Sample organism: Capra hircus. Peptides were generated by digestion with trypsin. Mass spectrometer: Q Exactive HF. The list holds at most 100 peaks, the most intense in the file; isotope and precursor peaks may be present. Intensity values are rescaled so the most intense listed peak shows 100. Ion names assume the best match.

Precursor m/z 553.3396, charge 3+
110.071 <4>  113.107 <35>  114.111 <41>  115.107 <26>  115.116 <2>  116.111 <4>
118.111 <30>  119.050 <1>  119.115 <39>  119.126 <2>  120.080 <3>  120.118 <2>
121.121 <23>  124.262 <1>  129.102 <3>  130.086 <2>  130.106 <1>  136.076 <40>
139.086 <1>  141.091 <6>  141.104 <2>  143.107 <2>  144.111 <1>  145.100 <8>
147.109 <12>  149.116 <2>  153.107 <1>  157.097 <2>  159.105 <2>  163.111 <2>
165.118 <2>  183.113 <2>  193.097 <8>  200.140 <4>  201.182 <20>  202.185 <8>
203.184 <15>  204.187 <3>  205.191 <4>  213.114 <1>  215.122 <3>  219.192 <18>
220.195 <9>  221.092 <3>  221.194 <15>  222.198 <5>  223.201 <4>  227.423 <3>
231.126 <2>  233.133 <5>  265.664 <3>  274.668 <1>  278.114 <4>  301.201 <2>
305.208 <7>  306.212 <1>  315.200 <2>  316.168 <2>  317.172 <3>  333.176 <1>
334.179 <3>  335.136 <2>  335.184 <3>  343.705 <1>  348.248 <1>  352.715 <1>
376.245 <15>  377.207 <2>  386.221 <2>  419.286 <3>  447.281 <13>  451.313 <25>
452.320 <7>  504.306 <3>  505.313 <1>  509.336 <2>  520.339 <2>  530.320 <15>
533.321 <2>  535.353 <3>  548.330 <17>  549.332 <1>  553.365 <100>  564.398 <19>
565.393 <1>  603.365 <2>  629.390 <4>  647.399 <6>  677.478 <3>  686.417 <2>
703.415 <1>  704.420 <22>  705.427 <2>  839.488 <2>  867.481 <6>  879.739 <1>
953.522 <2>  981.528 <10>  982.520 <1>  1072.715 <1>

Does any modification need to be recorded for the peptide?
Affirmative: an iTRAQ 8-plex tag on the N-terminus and an iTRAQ 8-plex tag on K10.

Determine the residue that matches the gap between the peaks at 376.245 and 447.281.
They sit 71.036 apart, and that matches alanine (A) (residue mass 71.037).

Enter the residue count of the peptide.
It contains 10 residues.

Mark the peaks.
113.11	tag reporter
114.11	tag reporter
115.11	tag reporter
115.12	tag reporter
116.11	tag reporter
118.11	tag reporter
119.12	tag reporter
120.12	tag reporter
121.12	tag reporter
129.10	int. VG-CO
136.08	immonium Y
157.10	int. VG
193.10	int. GY-CO
221.09	int. GY
305.21	whole tag
306.21	whole tag iso1
348.25	a1
376.25	b1
419.29	a2
447.28	b2
451.31	y1
452.32	y1 iso1
520.34	a3
530.32	b3-H2O
548.33	b3
549.33	b3 iso1
564.40	y2
629.39	b4-H2O
647.40	b4
677.48	y3
686.42	b5-H2O
704.42	b5
705.43	b5 iso1
839.49	a6
867.48	b6
953.52	a7
981.53	b7

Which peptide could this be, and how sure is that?
1. [iTRAQ8plex]-AATVGYNILK[iTRAQ8plex] (confident)

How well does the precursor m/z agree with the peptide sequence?
Against the calculated m/z of 553.3414, the error is -3.3 ppm.

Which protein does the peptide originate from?
Isoaspartyl peptidase/L-asparaginase (ASRGL1, A0A452FZP6), residues 31 to 40.

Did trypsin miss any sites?
None were missed.

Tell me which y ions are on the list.
y1, y2 and y3.